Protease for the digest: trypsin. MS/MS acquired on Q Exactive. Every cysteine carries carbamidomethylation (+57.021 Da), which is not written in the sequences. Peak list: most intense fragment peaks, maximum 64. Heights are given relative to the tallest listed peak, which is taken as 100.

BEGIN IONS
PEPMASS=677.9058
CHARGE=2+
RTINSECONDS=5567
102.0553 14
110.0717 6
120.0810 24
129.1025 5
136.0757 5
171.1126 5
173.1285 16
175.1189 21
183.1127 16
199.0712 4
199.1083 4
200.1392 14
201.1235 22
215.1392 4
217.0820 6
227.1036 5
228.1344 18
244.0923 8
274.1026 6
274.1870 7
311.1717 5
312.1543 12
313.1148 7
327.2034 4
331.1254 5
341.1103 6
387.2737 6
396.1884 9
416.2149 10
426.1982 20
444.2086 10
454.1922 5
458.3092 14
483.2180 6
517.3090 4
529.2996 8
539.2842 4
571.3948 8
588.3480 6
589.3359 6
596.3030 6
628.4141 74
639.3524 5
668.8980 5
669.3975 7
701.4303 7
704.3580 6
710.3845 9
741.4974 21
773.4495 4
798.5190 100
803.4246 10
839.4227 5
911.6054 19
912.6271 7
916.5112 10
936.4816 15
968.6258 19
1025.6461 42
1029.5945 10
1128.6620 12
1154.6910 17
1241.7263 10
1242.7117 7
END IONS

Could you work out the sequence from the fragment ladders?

Precursor m/z 677.9058 at 2+ works out to 1353.797 Da neutral mass.

In the y series, reading runs from the C-terminus and begins at water plus a proton (19.018):
y1 175.1189: +156.1011 = R
y2 274.1870: +99.0681 = V
y3 387.2737: +113.0867 = L/I
y4 458.3092: +71.0355 = A
y5 571.3948: +113.0856 = L/I
y6 628.4141: +57.0193 = G
y7 741.4974: +113.0833 = L/I
y8 798.5190: +57.0216 = G
y9 911.6054: +113.0864 = L/I
y10 968.6258: +57.0204 = G
y11 1025.6461: +57.0203 = G
y12 1154.6910: +129.0449 = E
y13 1241.7263: +87.0353 = S
Last y ion to whole peptide (MH+): 113.08 = L/I

We read the b series from the N-terminus, starting from a proton (1.007):
b2 201.1235: +200.1162 = a gap that may be L/I + S, or T + V (this step gives no order)
b 444.2086: +243.0851 = a gap that may be D + Q, or E + N, or G + W (this step gives no order)

The match is the peptide LSEGGLGIGLALVR. Its calculated mass is 1353.798 Da. Caveat: nothing in these steps tells L from I.

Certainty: secure, 99%
Ion assignments: E immonium (102.0553); int GL (171.1126); a2 (173.1285); y1 (175.1189); b2-18 (183.1127); int SE-18 (199.0712); b2 (201.1235); int SE (217.0820); int GGL (228.1344); int EGG (244.0923); int SEG (274.1026); y2 (274.1870); b3-18 (312.1543); int SEGG (331.1254); y3 (387.2737); a5 (416.2149); b5-18 (426.1982); b5 (444.2086); y4 (458.3092); b6-18 (539.2842); y5 (571.3948); b7-18 (596.3030); y6 (628.4141); precursor-18(2+) (668.8980); precursor-17(2+) (669.3975); y7 (741.4974); y8 (798.5190); y9 (911.6054); y10 (968.6258); y11 (1025.6461); y12 (1154.6910); y13 (1241.7263)